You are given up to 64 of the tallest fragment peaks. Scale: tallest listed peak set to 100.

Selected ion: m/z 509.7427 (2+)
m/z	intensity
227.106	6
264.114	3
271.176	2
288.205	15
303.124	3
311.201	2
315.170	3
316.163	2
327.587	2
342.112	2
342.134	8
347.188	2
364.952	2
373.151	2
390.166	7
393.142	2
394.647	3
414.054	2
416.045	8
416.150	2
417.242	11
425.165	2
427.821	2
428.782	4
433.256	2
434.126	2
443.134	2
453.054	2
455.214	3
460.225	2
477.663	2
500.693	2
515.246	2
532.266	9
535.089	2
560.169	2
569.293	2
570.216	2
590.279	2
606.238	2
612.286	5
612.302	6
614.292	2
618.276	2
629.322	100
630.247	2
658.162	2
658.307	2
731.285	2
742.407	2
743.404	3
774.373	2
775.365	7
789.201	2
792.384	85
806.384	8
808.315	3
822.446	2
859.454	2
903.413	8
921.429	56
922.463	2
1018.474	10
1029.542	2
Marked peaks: 629.322 = y5+, 792.384 = y6+, 921.429 = y7+, 288.205 = y2+, 417.242 = y3+, 1018.474 = precursor+, 532.266 = y4+, 903.413 = y7-H2O+, 775.365 = y6-NH3+, 390.166 = b3+, 612.302 = y5-NH3+, 227.106 = b2+, 315.170 = y5++, 455.214 = internal PDEL, 271.176 = y2-NH3+, 731.285 = b6+, 515.246 = y4-NH3+, 774.373 = y6-H2O+
Peptide: PEYPDELR
P(correct): 0.99
Chemical formula: C45H67N11O16
Monoisotopic mass: 1017.4767 Da
Error: -5.8 ppm
Matched intensity: 74%
Neutral mass: 1017.471 Da
Order not fixed by the main ion series: L7-R8

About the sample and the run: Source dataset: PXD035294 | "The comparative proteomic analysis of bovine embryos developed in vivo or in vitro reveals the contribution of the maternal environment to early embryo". This one is from Bos taurus. Enzyme used for proteolysis: trypsin. Spectra were acquired on timsTOF.